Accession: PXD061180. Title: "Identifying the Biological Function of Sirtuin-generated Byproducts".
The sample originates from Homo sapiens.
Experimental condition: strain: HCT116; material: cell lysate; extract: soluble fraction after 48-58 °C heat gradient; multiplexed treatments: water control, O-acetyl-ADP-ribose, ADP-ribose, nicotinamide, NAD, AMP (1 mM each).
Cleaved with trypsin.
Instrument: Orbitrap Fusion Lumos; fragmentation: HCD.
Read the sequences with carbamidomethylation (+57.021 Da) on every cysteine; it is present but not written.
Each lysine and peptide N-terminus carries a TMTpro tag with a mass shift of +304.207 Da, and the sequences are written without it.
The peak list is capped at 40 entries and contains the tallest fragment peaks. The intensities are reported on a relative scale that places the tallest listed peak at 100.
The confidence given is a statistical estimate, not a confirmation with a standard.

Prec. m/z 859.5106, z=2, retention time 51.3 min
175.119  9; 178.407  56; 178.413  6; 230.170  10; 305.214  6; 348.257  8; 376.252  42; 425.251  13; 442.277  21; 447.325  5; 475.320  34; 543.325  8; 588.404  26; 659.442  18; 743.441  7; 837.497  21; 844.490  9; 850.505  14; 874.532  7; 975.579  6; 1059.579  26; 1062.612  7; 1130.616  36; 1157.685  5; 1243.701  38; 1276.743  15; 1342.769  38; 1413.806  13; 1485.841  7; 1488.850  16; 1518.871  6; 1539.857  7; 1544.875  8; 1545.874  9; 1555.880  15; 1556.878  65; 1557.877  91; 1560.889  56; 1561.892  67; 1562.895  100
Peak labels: 175.119 is y1 +R | 442.277 is y4 +PLG | 543.325 is y5 +T | 743.441 is y7 +SL | 844.490 is y8 +T | 1059.579 is y10 +SQ | 1130.616 is y11 +A | 1243.701 is y12 +L | 1342.769 is y13 +V | 376.252 is b1 +A | 475.320 is b2 +V | 588.404 is b3 +L | 659.442 is b4 +A | 874.532 is b6 +SQ | 975.579 is b7 +T | 1062.612 is b8 +S | 1276.743 is b10 +LT | 425.251 is y4-NH3 | 1157.685 is b9-H2O | 348.257 is a1 | 447.325 is a2 | 850.505 is precursor-H2O++ | 305.214 is whole tag
Sequence: AVLASQTSLTPLGR, almost certain
PTMs: only the fixed ones
Molecular formula: C69[13C]7H133N19[15N]2O23
Calculated monoisotopic mass: 1717.0059 Da
Intensity explained: 42%
Cleavages seen: 10 of 13
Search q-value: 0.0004
From protein: Syntaxin-binding protein 4 (STXBP4, Q6ZWJ1)
Location: 456-469
Observed mass: 1717.007 Da
Order not fixed by the main ion series: S5-Q6, P11-G13